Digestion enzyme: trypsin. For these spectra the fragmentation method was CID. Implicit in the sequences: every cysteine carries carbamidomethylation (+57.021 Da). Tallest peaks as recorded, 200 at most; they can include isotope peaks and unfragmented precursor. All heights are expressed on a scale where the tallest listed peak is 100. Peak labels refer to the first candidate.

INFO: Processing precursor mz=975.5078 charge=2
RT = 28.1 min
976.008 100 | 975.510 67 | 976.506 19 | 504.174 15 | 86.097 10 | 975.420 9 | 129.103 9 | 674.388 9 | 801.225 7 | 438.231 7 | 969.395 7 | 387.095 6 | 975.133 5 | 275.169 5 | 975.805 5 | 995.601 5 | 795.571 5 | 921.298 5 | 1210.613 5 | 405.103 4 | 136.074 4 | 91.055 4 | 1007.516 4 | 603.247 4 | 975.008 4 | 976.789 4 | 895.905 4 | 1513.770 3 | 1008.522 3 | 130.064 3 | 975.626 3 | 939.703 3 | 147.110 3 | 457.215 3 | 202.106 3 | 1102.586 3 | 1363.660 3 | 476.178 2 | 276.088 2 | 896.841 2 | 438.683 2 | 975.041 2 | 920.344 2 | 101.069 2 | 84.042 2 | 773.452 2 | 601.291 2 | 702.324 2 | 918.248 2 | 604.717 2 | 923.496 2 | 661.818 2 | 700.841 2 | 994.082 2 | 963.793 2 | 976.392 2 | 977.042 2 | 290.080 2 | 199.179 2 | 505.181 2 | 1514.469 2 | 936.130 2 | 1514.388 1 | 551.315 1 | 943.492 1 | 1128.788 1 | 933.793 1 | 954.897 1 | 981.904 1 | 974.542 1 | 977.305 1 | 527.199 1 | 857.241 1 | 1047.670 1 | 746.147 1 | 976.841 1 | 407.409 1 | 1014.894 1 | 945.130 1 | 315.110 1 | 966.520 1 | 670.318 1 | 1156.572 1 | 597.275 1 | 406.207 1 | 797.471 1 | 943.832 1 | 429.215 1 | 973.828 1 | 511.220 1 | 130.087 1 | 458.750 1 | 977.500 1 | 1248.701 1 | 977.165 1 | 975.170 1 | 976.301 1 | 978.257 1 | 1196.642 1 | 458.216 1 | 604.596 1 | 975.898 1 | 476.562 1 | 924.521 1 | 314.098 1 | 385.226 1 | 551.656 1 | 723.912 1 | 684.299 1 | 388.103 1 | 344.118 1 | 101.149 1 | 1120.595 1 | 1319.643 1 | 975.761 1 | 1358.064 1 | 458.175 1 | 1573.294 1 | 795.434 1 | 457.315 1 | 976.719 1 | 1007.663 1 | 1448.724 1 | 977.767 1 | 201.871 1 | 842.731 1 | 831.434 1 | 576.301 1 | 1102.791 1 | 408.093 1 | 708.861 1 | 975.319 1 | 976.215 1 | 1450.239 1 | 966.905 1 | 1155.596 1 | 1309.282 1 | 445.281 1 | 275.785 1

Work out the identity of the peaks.
147.110: y1, 275.169: y2, 438.231: y3, 551.315: y4, 795.434: y6, 1007.516: y8, 1120.595: y9, 1248.701: y10, 674.388: y11²⁺, 723.912: y12²⁺, 773.452: y13²⁺, 290.080: b2, 405.103: b3, 504.174: b4, 603.247: b5, 702.324: b6, 943.492: b8, 129.103: y1-H2O, 130.087: y1-NH3, 1102.586: y9-H2O, 387.095: b3-H2O, 684.299: b6-H2O, 476.178: a4, 966.520: precursor-H2O²⁺, 86.097: immonium L/I, 101.069: immonium Q, 136.074: immonium Y, 505.181: b4+i, 1008.522: y8+i

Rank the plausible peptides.
(+27.99)-TCDVVVKLPDMILYQK
P(correct): 90%

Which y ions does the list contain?
y1, y2, y3, y4, y6, y8, y9, y10, y11, y12 and y13.